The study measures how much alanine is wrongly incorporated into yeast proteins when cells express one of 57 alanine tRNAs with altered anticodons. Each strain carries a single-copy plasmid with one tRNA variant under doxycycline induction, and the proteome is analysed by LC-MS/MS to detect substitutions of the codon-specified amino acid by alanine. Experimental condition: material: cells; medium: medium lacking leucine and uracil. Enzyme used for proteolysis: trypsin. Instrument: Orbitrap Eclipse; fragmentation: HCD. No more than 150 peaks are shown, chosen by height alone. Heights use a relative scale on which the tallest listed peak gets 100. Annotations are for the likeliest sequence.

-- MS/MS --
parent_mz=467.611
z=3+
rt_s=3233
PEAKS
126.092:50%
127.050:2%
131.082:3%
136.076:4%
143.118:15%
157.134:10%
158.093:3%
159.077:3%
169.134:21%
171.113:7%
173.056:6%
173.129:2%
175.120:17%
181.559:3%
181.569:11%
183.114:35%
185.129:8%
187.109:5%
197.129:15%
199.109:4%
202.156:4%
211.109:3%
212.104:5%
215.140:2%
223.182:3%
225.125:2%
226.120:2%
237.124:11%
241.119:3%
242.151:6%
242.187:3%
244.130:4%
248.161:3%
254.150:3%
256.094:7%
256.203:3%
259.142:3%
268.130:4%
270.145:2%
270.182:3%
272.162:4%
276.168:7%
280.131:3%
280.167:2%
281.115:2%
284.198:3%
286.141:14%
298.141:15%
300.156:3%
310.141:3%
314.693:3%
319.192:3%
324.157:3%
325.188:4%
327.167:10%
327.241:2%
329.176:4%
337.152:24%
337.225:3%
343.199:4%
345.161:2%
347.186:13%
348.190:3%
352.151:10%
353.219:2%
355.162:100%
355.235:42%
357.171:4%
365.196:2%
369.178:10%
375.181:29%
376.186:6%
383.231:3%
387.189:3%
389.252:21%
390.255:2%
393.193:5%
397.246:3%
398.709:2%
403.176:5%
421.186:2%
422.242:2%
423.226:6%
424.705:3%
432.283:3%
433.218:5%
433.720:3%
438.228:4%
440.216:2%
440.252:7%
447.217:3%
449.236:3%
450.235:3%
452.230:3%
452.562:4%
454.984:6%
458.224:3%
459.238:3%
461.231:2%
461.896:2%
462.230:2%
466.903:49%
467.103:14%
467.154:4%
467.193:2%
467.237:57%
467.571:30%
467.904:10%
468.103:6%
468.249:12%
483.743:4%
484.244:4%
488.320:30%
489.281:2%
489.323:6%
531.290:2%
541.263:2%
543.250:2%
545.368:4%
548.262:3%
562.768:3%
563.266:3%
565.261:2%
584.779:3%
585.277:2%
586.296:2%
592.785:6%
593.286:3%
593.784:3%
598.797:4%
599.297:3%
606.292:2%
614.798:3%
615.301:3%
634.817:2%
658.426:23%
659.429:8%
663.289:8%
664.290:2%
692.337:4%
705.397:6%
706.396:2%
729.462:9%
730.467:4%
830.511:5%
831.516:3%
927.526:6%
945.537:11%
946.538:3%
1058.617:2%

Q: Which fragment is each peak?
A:
175.120	y(1) +R
276.168	y(2) +T
389.252	y(3) +I
488.320	y(4) +V
658.426	y(5) +K[Acetyl]
729.462	y(6) +A
830.511	y(7) +T
945.537	y(8) +D
1058.617	y(9) +L
185.129	b(2) +IA
272.162	b(3) +S
343.199	b(4) +A
158.093	y(1)-NH3
259.142	y(2)-NH3
927.526	y(8)-H2O
254.150	b(3)-H2O
325.188	b(4)-H2O
157.134	a(2)
126.092	immonium K(ac)-NH3
143.118	immonium K(ac)
390.255	y(3) iso1
489.323	y(4) iso1
659.429	y(5) iso1
730.467	y(6) iso1
831.516	y(7) iso1
946.538	y(8) iso1

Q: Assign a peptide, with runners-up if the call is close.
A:
* IASALDTAK[Acetyl]VITR (99%)

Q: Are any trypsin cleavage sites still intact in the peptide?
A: None.

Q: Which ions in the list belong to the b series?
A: b2, b3 and b4.

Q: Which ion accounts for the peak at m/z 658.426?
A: m/z: 658.426 | Ion: y(5) | Description: the last 5 residues (KVITR), charge 1+